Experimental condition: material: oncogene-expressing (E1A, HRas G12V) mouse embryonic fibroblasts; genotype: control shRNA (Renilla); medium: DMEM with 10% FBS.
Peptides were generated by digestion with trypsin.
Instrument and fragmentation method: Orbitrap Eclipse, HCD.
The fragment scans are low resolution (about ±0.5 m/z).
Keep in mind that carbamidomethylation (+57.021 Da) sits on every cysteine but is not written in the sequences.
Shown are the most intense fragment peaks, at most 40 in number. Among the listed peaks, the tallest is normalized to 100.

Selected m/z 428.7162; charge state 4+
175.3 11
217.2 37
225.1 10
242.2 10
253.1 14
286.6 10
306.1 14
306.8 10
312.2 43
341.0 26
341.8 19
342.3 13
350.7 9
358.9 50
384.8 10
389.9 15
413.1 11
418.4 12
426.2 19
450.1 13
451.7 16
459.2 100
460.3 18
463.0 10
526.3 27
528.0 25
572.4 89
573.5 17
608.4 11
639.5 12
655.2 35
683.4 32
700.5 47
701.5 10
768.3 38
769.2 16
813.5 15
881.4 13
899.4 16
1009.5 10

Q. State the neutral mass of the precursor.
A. Taking the proton mass 1.00728 off the m/z and then multiplying by 4 gives 1710.836 Da.

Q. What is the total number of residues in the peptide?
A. 13 amino acid residues.

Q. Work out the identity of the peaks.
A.
459.2  y3
572.4  y4
700.5  y5
312.2  y2
217.2  a2
683.4  y5-17
460.3  y3+i
573.5  y4+i
899.4  b7
451.7  y10^3
813.5  y6
450.1  b7^2
608.4  y9^2
463.0  y7-18^2
286.6  y4^2
701.5  y5+i
350.7  y5^2

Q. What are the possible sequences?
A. MLDHCLELQLFHR, probability 99%

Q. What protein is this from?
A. Spectrin alpha chain, non-erythrocytic 1 (Sptan1, P16546), residues 1440 to 1452.

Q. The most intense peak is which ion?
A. m/z 459.2 is due to y3, that is, the last 3 residues (FHR), charge 1+.

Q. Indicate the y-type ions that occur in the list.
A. y2, y3, y4, y5, y6, y9 and y10.

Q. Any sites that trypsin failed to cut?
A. Zero.